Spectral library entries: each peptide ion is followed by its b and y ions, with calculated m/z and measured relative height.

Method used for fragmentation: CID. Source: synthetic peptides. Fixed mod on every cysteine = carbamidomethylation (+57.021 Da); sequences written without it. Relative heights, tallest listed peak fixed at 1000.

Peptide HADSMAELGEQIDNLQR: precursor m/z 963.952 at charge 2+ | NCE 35
303.18, 20 (y2)
324.13, 60 (b3)
411.16, 40 (b4)
416.26, 50 (y3)
456.70, 20 (b9++)
508.26, 20 (y8++)
530.30, 490 (y4)
542.20, 90 (b5)
585.25, 40 (b11++)
613.24, 160 (b6)
641.79, 20 (b12++)
645.33, 290 (y5)
657.84, 10 (y11++)
693.35, 10 (y12++)
699.30, 30 (b13++)
742.28, 380 (b7)
756.33, 20 (b14++)
758.42, 250 (y6)
802.39, 10 (y14++)
812.87, 20 (b15++)
855.37, 540 (b8)
859.90, 20 (y15++)
876.90, 30 (b16++)
886.47, 320 (y7)
895.42, 20 (y16++)
912.39, 120 (b9)
1015.52, 180 (y8)
1041.43, 210 (b10)
1072.54, 1000 (y9)
1169.49, 170 (b11)
1185.62, 560 (y10)
1282.57, 220 (b12)
1314.66, 300 (y11)
1385.70, 320 (y12)
1397.60, 380 (b13)
1511.64, 50 (b14)
1516.74, 90 (y13)
1603.77, 250 (y14)
1624.73, 70 (b15)
1718.80, 230 (y15)
1752.79, 80 (b16)
1789.84, 40 (y16)

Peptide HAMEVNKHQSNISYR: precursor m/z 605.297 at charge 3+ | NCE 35
209.10, 120 (b2)
338.18, 20 (y2)
340.14, 20 (b3)
425.21, 90 (y3)
434.22, 30 (y7++)
469.19, 60 (b4)
474.23, 40 (b8++)
502.75, 520 (y8++)
538.30, 140 (y4)
566.80, 50 (y9++)
568.25, 90 (b5)
581.77, 50 (b10++)
623.82, 90 (y10++)
652.34, 50 (y5)
673.35, 130 (y11++)
682.30, 110 (b6)
695.34, 50 (b12++)
737.87, 90 (y12++)
738.85, 90 (b13++)
739.37, 230 (y6)
803.39, 1000 (y13++)
810.39, 180 (b7)
820.39, 20 (b14++)
838.91, 460 (y14++)
867.43, 270 (y7)
1004.49, 150 (y8)

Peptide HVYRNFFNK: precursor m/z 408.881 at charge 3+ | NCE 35
131.08, 21 (y2++)
147.11, 158 (y1)
200.60, 74 (b3++)
237.13, 411 (b2)
261.16, 63 (y2)
278.65, 95 (b4++)
335.67, 137 (b5++)
400.20, 242 (b3)
482.74, 631 (b7++)
494.75, 1000 (y7++)
539.76, 716 (b8++)
544.29, 790 (y8++)
555.29, 211 (y4)
556.30, 53 (b4)
669.34, 32 (y5)
670.34, 32 (b5)
817.41, 32 (b6)
964.48, 21 (b7)